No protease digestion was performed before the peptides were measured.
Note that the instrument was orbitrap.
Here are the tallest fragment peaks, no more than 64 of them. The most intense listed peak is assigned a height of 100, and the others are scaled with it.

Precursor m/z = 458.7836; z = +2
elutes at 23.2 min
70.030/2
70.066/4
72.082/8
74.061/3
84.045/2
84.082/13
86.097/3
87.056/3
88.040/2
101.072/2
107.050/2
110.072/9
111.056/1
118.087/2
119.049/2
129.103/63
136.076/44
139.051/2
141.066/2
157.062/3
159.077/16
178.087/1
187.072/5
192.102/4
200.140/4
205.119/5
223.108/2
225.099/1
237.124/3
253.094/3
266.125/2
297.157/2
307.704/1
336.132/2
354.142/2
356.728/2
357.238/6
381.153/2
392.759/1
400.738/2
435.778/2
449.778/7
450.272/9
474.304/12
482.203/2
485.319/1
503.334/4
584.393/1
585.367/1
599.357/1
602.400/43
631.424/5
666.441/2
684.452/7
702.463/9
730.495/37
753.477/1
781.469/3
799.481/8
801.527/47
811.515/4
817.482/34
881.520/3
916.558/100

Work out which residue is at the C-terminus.
Valine (V).

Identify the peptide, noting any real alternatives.
  DAKKRLSV	firm

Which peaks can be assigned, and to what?
72.082	Imm-V
84.082	Imm-K-NH3
86.097	Imm-L/I
88.040	a1
118.087	y1
159.077	a2
187.072	b2
205.119	y2
297.157	b3-H2O
356.728	b6^2
357.238	y6-NH3^2
392.759	y7-NH3^2
449.778	parent-H2O^2
450.272	parent-NH3^2
474.304	y4
485.319	int(KRLS)
584.393	y5-H2O
585.367	y5-NH3
602.400	y5
730.495	y6
781.469	b7-H2O
799.481	b7
801.527	y7
916.558	parent